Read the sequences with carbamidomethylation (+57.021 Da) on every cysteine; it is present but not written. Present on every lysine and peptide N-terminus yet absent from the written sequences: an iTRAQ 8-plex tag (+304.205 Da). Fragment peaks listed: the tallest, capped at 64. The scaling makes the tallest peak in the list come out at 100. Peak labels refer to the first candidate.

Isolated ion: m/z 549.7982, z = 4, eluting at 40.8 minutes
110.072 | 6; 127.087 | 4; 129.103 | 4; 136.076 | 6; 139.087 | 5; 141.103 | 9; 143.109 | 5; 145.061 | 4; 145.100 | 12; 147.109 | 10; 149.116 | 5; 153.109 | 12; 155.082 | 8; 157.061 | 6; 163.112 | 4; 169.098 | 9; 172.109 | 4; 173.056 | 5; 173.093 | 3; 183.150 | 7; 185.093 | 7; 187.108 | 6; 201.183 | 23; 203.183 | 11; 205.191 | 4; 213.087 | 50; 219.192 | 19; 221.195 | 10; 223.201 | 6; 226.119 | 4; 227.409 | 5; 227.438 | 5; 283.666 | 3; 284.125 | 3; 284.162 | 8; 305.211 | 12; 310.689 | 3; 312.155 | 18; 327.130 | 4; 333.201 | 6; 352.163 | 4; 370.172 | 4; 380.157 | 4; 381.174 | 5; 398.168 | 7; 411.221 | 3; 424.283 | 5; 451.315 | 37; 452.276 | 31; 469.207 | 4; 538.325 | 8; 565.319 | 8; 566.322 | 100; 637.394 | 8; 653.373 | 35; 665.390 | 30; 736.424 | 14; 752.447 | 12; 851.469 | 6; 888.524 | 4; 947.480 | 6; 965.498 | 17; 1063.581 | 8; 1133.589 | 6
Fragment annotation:
mz,ion
127.087,internal GP-CO
141.103,internal PA-CO
145.061,internal N[Deamidated]G-CO
155.082,internal GP
169.098,internal PA
173.056,internal N[Deamidated]G
185.093,internal PD-CO
187.108,internal VS
213.087,internal PD
226.119,internal GPA
284.125,internal APD
305.211,cleaved tag
312.155,internal PDV
327.130,internal N[Deamidated]GGP
381.174,internal PAPD
411.221,internal PDVV
424.283,a1
451.315,y1
452.276,b1
538.325,a2
566.322,b2
637.394,a3
653.373,y3
665.390,b3
736.424,b4
752.447,y4
851.469,b5
947.480,b7-H2O
965.498,b7
1063.581,y7
1133.589,b9
Candidate: FNVAN[Deamidated]GGPAPDVVSDK (good, 95%)
Mods: deamidation on N5; Error: -2.1 ppm; Matched intensity: 67%; Order not fixed by the main ion series: P8-A9, P10-V12, S14-D15

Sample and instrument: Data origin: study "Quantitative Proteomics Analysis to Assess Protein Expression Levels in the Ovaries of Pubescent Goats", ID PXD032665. The material is from Capra hircus. Sample details: strain: Anhui white goat; material: ovary; itraq mix: prepubertal and pubertal ovaries. Proteolysis was carried out with trypsin. MS/MS acquired on Q Exactive HF.